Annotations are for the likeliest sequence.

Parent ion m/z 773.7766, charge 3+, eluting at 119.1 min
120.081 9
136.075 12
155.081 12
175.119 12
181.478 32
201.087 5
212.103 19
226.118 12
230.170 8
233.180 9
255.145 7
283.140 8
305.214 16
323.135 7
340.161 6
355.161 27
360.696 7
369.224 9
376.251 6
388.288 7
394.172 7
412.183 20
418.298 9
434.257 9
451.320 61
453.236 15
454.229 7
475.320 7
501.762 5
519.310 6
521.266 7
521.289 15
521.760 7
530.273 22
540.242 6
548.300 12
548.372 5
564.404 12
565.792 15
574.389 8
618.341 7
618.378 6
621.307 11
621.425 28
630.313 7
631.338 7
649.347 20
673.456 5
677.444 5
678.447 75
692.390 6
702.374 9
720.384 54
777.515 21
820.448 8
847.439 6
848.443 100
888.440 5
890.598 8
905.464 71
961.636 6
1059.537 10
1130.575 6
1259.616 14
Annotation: 451.320 y1 +K[+304.2071], 564.404 y2 +L, 621.425 y3 +G, 678.447 y4 +G, 777.515 y5 +V, 890.598 y6 +L, 961.636 y7 +A, 434.257 b1 +[+304.2071]-E, 548.300 b2 +N, 649.347 b3 +T, 720.384 b4 +A, 848.443 b5 +Q, 905.464 b6 +G, 1059.537 b8 +PG, 1130.575 b9 +A, 1259.616 b10 +E, 631.338 b3-H2O, 702.374 b4-H2O, 888.440 b6-NH3, 692.390 a4, 820.448 a5, 155.081 int. GP, 201.087 int. AE, 212.103 int. GPG, 226.118 int. PGA, 283.140 int. QGP, 340.161 int. QGPG, 355.161 int. PGAE, 454.229 int. PGAEV, 305.214 whole tag
Proposed peptide: [+304.2071]-ENTAQGPGAEVALVGGLK[+304.2071], probability 0.99
PTMs: a TMTpro tag on the N-terminus and a TMTpro tag on K18
Mass error: -0.5 ppm
Matched intensity: 67%
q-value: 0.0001
Protein match: Protein angel homolog 2 (Angel2, Q8K1C0)

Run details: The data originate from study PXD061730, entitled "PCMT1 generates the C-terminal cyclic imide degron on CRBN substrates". Organisms in this study: Homo sapiens and Mus musculus. The sample: run type: fraction series; material: hippocampus; tmt channels: wild type and Crbn knockout mice (4 each); fraction: 7. enzyme=trypsin. Fragment spectra were generated by HCD and measured on Orbitrap Eclipse.